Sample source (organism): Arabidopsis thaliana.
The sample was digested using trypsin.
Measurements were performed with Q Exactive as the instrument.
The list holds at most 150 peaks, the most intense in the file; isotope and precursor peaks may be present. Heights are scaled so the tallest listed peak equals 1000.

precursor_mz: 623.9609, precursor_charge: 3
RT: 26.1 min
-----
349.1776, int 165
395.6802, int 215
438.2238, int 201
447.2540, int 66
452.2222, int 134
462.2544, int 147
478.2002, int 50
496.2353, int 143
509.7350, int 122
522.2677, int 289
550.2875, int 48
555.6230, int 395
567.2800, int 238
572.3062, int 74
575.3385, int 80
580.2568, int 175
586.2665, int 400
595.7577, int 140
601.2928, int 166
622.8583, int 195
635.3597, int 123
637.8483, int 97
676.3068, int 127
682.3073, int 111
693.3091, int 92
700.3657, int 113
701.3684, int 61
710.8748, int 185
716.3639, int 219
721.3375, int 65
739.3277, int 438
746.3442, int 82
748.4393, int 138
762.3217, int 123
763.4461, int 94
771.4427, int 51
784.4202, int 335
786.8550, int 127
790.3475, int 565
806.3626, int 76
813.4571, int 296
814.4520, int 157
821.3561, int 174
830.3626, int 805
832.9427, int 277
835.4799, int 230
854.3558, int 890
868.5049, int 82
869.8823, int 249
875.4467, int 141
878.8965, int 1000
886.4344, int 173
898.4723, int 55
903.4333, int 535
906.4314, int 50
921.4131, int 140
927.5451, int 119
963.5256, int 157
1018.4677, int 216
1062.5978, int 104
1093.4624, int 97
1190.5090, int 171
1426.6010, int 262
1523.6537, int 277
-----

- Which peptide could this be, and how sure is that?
  LPSYRGDNIN(+0.98)GDAFDSK
Certainty: high

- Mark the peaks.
  349.1776 y3; 452.2222 b8++; 567.2800 y5; 586.2665 y16+++; 676.3068 internal PSYRGD; 682.3073 y6; 739.3277 y7; 786.8550 y14++; 821.3561 y15-H2O++; 830.3626 y15++; 854.3558 y8; 869.8823 y16-H2O++; 875.4467 a8; 878.8965 y16++; 903.4333 b8